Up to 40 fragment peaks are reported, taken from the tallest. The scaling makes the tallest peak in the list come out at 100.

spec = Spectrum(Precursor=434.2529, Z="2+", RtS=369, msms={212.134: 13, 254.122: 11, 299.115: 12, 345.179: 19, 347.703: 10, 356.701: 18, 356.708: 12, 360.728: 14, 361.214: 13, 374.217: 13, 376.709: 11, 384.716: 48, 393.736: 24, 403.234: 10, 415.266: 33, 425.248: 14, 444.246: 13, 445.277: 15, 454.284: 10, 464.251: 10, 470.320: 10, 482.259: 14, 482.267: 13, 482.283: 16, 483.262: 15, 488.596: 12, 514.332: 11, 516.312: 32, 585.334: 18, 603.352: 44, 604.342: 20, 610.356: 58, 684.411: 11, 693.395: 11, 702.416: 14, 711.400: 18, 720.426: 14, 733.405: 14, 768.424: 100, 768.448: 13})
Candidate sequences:
1. VGTKKTSF, probability 99%
Modified residues: none
Intensity explained: 46%
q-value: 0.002
Source protein: Eukaryotic translation initiation factor 2 subunit 2 (Eif2s2, Q99L45)
Protein positions: 210-217
Annotation: y7++ (384.716); int. GTKK (415.266); precursor-H2O++ (425.248); int. KKTS (445.277); y4-H2O (464.251); y4 (482.259); b5 (514.332); y5 (610.356); b7-H2O (684.411); y6-H2O (693.395); b7 (702.416); y6 (711.400); y7 (768.424)

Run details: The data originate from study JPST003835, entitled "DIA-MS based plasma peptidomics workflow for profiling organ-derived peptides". This sample is of Mus musculus origin. Conditions of this sample: material: plasma; extract: endogenous peptide extract. Take into account that no protease digestion was applied to these peptides. Measured on timsTOF HT.